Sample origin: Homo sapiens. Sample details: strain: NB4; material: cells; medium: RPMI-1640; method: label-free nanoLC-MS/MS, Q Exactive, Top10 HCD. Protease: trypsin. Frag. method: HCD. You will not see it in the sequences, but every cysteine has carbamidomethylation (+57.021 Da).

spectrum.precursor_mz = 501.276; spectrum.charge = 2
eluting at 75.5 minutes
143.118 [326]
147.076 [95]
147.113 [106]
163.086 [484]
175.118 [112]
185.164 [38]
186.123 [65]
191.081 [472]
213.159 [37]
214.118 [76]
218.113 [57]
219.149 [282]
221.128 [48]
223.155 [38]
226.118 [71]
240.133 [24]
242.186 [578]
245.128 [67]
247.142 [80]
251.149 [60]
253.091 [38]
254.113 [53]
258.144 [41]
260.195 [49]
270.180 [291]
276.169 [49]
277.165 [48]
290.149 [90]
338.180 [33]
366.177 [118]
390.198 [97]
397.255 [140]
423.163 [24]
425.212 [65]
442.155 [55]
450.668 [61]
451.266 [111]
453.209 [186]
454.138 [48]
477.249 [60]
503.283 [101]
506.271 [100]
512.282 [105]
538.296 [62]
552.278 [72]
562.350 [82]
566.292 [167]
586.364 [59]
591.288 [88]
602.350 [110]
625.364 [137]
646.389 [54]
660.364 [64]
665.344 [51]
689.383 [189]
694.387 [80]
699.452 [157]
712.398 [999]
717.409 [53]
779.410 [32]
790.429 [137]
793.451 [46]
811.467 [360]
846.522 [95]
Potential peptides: {"[+43.0058]-FVSLDHIK": 0.99}
PTMs: carbamylation on the N-terminus | Elemental formula: C46H72N12O13 | Calculated monoisotopic mass: 1000.5342 Da | Share of listed intensity explained: 48% | Bond coverage: 7 of 7 | From protein: DNA excision repair protein ERCC-6-like (ERCC6L, Q2NKX8) | Residues: 384-391 | Order not shown by the fragments: none
Fragment annotation:
143.118 [326] ?
147.076 [95] ?
147.113 [106] y1
163.086 [484] a1
175.118 [112] ?
185.164 [38] ?
186.123 [65] ?
191.081 [472] b1
213.159 [37] ?
214.118 [76] ?
218.113 [57] ?
219.149 [282] ?
221.128 [48] ?
223.155 [38] ?
226.118 [71] ?
240.133 [24] ?
242.186 [578] y2-H2O
245.128 [67] ?
247.142 [80] ?
251.149 [60] ?
253.091 [38] ?
254.113 [53] ?
258.144 [41] ?
260.195 [49] y2
270.180 [291] ?
276.169 [49] ?
277.165 [48] ?
290.149 [90] b2
338.180 [33] ?
366.177 [118] internal-LDH
390.198 [97] ?
397.255 [140] y3
423.163 [24] ?
425.212 [65] ?
442.155 [55] ?
450.668 [61] ?
451.266 [111] ?
453.209 [186] internal-SLDH
454.138 [48] ?
477.249 [60] ?
503.283 [101] ?
506.271 [100] ?
512.282 [105] y4
538.296 [62] ?
552.278 [72] ?
562.350 [82] ?
566.292 [167] ?
586.364 [59] ?
591.288 [88] ?
602.350 [110] ?
625.364 [137] y5
646.389 [54] ?
660.364 [64] ?
665.344 [51] ?
689.383 [189] ?
694.387 [80] y6-H2O
699.452 [157] ?
712.398 [999] y6
717.409 [53] ?
779.410 [32] ?
790.429 [137] ?
793.451 [46] y7-H2O
811.467 [360] y7
846.522 [95] ?